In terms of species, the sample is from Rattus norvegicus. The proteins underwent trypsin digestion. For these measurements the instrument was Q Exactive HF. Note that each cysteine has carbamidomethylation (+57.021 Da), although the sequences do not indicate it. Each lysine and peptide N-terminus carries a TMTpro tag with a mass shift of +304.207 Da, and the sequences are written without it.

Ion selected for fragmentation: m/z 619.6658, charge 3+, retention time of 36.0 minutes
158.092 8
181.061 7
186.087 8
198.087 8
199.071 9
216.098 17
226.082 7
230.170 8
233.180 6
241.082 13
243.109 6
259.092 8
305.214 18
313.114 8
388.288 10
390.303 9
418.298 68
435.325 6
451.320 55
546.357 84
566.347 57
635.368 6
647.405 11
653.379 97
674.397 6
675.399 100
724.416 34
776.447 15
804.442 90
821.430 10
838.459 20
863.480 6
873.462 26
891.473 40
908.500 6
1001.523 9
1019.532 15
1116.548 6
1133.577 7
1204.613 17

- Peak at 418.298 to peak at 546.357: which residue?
  Peak-to-peak difference 128.059; matches glutamine (Q), residue mass 128.059.

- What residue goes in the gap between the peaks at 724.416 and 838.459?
  A difference of 114.043 is observed; it matches asparagine (N), residue mass 114.043.

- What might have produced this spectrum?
  LQEESQNASDK - very high

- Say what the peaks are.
  * 675.399 = b3
* 653.379 = y3
* 804.442 = b4
* 546.357 = b2
* 418.298 = b1
* 566.347 = y2
* 451.320 = y1
* 891.473 = b5
* 724.416 = y4
* 873.462 = b5-H2O
* 838.459 = y5
* 305.214 = whole tag
* 1204.613 = b8
* 216.098 = int(SQ)
* 776.447 = a4
* 1019.532 = b6
* 241.082 = int(EE-H2O)
* 647.405 = a3
* 821.430 = y5-NH3
* 1001.523 = b6-H2O
* 390.303 = a1
* 259.092 = int(EE)
* 158.092 = int(NA-CO)
* 198.087 = int(SQ-H2O)
* 186.087 = int(NA)
* 1133.577 = b7
* 243.109 = int(QN)
* 635.368 = y3-H2O
* 1116.548 = b7-NH3
* 863.480 = a5

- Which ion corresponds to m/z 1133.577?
  m/z 1133.577: b7, the first 7 residues (LQEESQN), charge 1+.

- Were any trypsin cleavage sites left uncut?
  The peptide contains none.

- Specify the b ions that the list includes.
  b1, b2, b3, b4, b5, b6, b7 and b8.

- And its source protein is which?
  Signal-induced proliferation-associated 1-like protein 1 (Sipa1l1, O35412), residues 1797 to 1807 (other genes whose proteins hold it: 1).